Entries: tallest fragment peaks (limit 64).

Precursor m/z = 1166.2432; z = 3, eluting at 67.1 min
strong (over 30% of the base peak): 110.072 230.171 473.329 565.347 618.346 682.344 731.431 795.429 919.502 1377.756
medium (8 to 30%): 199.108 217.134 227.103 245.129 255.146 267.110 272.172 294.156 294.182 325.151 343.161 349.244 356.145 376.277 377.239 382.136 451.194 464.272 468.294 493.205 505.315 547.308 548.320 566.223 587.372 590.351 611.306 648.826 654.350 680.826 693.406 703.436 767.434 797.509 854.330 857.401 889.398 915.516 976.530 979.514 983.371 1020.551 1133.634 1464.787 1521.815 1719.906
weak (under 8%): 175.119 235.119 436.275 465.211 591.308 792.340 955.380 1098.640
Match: [TMT6plex]-FSM[Oxidation]AIPSHEDSGSGEPTGSPFLTPEQPPVPR
Conf.: high
Also possible: none close
Mods: a TMT 6/10/11-plex tag on the N-terminus and oxidation on M3 | Elemental formula: C151[13C]4H235N38[15N]O51S | Intensity explained: 78% | Bonds covered: 19 of 30 | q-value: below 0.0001 | Source protein: PGC-1 and ERR-induced regulator in muscle protein 1 (Perm1, Q149B8) | Precursor neutral mass: 3495.708 Da
Assignments: 175.119 y1, 272.172 y2, 468.294 y4, 565.347 y5, 693.406 y6, 919.502 y8, 1020.551 y9, 1133.634 y10, 1377.756 y12, 1464.787 y13, 1521.815 y14, 1719.906 y16, 377.239 b1, 464.272 b2, 611.306 b3, 682.344 b4, 795.429 b5, 979.514 b7, 680.826 b10^2, 889.398 b15^2, 255.146 y2-NH3, 548.320 y5-NH3, 547.308 b3-CH4SO, 618.346 b4-CH4SO, 731.431 b5-CH4SO, 915.516 b7-CH4SO, 349.244 a1, 436.275 a2, 654.350 a4, 767.434 a5, 199.108 internal PT, 217.134 internal PF-CO, 227.103 internal EP, 245.129 internal PF, 267.110 internal HE, 294.182 internal PPV, 343.161 internal PTGS, 382.136 internal HED, 451.194 internal PSHE, 566.223 internal PSHED, 110.072 H immonium, 230.171 tag ion

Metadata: Organism: Mus musculus. Digestion protease: trypsin. The instrument in this experiment was Q Exactive HF.